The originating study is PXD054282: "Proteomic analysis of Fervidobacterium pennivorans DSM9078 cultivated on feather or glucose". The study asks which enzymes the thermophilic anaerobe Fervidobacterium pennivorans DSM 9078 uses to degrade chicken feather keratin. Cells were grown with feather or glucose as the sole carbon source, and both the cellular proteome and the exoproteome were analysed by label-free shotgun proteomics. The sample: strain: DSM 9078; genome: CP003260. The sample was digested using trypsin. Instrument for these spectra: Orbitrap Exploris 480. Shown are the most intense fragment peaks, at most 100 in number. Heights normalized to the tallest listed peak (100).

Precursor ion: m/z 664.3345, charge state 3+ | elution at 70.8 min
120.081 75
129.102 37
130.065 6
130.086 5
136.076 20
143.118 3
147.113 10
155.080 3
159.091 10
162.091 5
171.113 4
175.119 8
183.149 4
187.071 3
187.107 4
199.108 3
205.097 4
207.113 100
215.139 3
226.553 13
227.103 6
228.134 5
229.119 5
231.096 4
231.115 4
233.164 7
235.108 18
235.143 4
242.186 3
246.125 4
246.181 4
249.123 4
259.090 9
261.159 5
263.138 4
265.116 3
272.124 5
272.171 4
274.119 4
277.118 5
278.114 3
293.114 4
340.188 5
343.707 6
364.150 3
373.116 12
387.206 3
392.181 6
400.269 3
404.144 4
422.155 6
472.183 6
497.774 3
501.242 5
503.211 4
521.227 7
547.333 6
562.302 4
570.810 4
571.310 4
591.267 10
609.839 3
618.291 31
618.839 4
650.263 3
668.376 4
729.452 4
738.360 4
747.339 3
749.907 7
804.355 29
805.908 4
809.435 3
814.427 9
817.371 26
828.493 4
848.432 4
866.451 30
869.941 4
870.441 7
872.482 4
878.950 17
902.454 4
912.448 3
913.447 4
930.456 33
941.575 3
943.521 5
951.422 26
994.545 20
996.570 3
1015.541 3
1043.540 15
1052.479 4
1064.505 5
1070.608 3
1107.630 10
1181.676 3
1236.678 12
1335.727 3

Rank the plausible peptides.
- SFEEYVEIKGFDRPFK | 0.99

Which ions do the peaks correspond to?
207.113 → a2
120.081 → imm(F)
129.102 → y1-H2O
866.451 → y7
994.545 → y8
136.076 → imm(Y)
235.108 → b2
878.950 → y14++
1236.678 → y10
147.113 → y1
1107.630 → y9
814.427 → y13++
259.090 → internal EE
749.907 → y12++
870.441 → y14-NH3++
521.227 → internal EEYV
422.155 → internal EEY
547.333 → y4
392.181 → internal EYV
277.118 → internal FE
130.086 → y1-NH3
229.119 → internal VE
848.432 → y7-H2O
293.114 → internal EY
231.096 → internal EE-CO
668.376 → y11++
235.143 → internal YV-CO
869.941 → y14-H2O++
618.839 → y10++
404.144 → internal EEY-H2O
205.097 → internal GF
263.138 → internal YV
805.908 → y13-NH3++
249.123 → internal FE-CO
364.150 → b3
242.186 → internal IK
265.116 → internal EY-CO
809.435 → y6
1335.727 → y11
609.839 → y10-H2O++
497.774 → y8++

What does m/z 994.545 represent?
m/z 994.545, ion y8, the last 8 residues (KGFDRPFK), charge 1+.

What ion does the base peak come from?
Ion a2 is the peak at m/z 207.113: the first 2 residues (SF), charge 1+, minus CO.

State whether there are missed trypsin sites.
1, namely after K9.